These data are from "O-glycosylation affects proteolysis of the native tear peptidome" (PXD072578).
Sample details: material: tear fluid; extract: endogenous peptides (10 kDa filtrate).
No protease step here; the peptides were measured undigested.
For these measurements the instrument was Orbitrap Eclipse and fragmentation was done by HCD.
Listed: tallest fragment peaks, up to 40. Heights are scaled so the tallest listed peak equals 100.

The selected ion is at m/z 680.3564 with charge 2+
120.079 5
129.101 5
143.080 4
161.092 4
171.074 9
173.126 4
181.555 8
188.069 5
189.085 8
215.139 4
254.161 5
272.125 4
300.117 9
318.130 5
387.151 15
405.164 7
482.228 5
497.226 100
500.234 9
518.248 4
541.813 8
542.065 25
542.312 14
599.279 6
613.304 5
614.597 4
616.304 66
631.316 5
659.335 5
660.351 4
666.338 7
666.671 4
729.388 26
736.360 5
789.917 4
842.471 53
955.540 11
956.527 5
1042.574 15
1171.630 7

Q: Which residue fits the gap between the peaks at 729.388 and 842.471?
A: The gap is 113.083, which matches leucine or isoleucine (L/I), residue mass 113.084.

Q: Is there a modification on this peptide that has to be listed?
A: No, none to report.

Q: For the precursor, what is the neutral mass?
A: 1358.698 Da, i.e. (m/z − 1.00728) × 2.

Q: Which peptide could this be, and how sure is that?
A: STESILIPRQSE
Assignment confidence: confident

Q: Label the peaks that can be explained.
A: 616.304 (y5+), 729.388 (y6+), 842.471 (y7+), 955.540 (y8+), 1042.574 (y9+), 1171.630 (y10+), 189.085 (b2+), 318.130 (b3+), 405.164 (b4+), 518.248 (b5+), 599.279 (y5-NH3+), 171.074 (b2-H2O+), 300.117 (b3-H2O+), 387.151 (b4-H2O+), 500.234 (b5-H2O+), 161.092 (a2+), 254.161 (int(PR))

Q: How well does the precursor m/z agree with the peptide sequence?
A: The calculated m/z equals 680.3594; accordingly, the error equals -4.3 ppm.

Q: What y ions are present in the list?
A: y5, y6, y7, y8, y9 and y10.

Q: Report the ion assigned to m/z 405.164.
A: The ion observed at m/z 405.164 is b4+. It represents the first 4 residues (STES), charge 1+.

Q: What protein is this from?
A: Lipocalin-1 (LCN1, P31025), residues 158 to 169 (shared; other genes: 1).